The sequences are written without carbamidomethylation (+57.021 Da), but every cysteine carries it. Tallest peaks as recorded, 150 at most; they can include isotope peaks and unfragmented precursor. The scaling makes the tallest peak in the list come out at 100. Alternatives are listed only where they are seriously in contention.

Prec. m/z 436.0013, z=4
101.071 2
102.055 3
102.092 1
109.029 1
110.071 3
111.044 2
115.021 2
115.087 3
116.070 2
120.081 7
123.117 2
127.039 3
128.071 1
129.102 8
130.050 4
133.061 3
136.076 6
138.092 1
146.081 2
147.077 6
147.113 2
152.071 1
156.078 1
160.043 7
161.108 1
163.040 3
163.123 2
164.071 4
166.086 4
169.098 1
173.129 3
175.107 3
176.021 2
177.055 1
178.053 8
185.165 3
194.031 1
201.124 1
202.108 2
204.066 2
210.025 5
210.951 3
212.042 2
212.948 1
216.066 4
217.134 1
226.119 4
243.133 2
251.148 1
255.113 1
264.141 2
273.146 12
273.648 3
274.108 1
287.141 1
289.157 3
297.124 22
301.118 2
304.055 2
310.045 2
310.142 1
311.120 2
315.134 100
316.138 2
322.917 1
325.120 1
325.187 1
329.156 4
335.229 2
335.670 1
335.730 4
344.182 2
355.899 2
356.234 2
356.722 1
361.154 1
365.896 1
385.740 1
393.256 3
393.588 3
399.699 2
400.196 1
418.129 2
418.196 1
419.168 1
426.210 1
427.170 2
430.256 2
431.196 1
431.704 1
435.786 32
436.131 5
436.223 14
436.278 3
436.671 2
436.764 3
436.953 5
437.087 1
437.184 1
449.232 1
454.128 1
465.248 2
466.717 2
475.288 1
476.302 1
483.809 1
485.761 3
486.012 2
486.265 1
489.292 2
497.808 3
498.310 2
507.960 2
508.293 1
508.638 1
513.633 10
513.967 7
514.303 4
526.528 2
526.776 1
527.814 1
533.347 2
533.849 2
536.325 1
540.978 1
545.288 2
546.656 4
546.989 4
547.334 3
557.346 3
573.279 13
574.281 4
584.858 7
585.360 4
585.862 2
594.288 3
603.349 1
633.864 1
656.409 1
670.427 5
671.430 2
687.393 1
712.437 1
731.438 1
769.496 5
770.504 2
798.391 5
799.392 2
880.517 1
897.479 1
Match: DGRPFPQVIKSKGGVVG (confidence 90%)
Modified residues: none | Molecular formula: C78H129N23O22 | Theoretical neutral mass: 1739.9683 Da | Bonds covered: 9 of 16 | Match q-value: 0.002 | Protein's organism: Homo sapiens | Neutral mass: 1739.976 Da | Residues whose order the peaks leave open: D1-R3, S11-V15, V16-G17
Annotation:
mz,ion
175.11,y2
603.35,y7
731.44,y8
536.33,y11++
584.86,y12++
329.16,b3
426.21,b4
573.28,b5
287.14,b5++
335.67,b6++
798.39,b7
399.70,b7++
449.23,b8++
527.81,y11-NH3++
156.08,b3-H2O++
545.29,a5
101.07,imm. Q
120.08,imm. F
400.20,b7++ iso1
574.28,b5 iso1
585.36,y12++ iso1
585.86,y12++ iso2
799.39,b7 iso1

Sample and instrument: Sample organism: Homo sapiens. Experimental condition: genotype: CPE knockout. No protease digestion was performed before the peptides were measured. MS/MS acquired on Orbitrap Exploris 480.